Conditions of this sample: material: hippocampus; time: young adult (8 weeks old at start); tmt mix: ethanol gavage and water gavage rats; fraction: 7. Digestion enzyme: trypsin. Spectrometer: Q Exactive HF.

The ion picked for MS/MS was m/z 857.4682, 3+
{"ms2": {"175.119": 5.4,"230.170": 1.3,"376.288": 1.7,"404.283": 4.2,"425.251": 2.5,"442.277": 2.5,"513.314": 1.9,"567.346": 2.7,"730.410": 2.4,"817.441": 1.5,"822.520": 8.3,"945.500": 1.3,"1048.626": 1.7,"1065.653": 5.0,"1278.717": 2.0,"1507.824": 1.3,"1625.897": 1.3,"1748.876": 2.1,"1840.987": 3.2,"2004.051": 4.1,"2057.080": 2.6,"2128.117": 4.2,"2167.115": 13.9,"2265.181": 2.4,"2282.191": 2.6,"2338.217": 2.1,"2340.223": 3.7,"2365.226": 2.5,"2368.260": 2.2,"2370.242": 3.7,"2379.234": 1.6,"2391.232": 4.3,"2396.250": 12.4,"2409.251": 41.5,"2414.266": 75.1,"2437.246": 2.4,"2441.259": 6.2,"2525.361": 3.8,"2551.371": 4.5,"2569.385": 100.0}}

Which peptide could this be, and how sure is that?
(tmtpro)-VYYSQTTQTESRPLVAPGIR (99%)

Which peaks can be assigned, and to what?
- y19, 2167.115
- y8, 822.520
- y1, 175.119
- y10, 1065.653
- b1, 404.283
- y18, 2004.051
- y17, 1840.987
- b2, 567.346
- y4-NH3, 425.251
- y4, 442.277
- b18-H2O, 2265.181
- b3, 730.410
- b12, 1748.876
- y12-NH3, 1278.717
- y5, 513.314
- y10-NH3, 1048.626
- a1, 376.288
- b19-NH3, 2379.234
- b4, 817.441
- y15, 1625.897
- y14-NH3, 1507.824
- b5, 945.500

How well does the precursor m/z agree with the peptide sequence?
m/z (calc) = 857.4681; error = +0.1 ppm.